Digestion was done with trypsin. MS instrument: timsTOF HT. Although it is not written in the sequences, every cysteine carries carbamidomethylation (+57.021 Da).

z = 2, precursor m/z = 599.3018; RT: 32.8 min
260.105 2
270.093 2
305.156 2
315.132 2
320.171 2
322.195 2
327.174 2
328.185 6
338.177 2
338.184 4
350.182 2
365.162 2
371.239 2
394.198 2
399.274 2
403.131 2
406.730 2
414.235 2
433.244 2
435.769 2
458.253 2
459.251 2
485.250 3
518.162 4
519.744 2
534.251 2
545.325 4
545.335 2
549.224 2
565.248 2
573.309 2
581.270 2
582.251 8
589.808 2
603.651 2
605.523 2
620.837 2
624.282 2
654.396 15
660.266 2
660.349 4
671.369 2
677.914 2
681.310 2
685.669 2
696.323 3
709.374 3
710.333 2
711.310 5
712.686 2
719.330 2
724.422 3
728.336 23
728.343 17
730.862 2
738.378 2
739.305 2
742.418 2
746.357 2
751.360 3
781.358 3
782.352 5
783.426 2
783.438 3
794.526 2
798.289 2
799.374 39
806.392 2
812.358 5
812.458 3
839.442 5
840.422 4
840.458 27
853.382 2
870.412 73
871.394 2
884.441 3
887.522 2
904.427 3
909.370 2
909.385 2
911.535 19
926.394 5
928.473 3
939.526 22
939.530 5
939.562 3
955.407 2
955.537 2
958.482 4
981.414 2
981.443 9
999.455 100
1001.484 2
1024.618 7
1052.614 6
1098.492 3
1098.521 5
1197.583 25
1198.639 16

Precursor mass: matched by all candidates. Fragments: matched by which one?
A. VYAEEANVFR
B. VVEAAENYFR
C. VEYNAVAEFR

The answer is B.

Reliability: very high, 99%
Fragment assignments: [(999.455, "y8"), (870.412, "y7"), (799.374, "y6"), (1197.583, "precursor"), (728.336, "y5"), (981.443, "y8-H2O"), (328.185, "b3"), (782.352, "y6-NH3"), (711.310, "y5-NH3"), (1098.521, "y9"), (696.323, "b7-NH3"), (485.250, "y3"), (781.358, "y6-H2O"), (853.382, "y7-NH3"), (315.132, "int. AEN"), (710.333, "y5-H2O")]
Probable co-eluting peptide: GRLLVDEGVIK (2+, m/z 599.86): b6 654.396, b7 783.438, b8 840.458, b9 939.526, b10 1052.614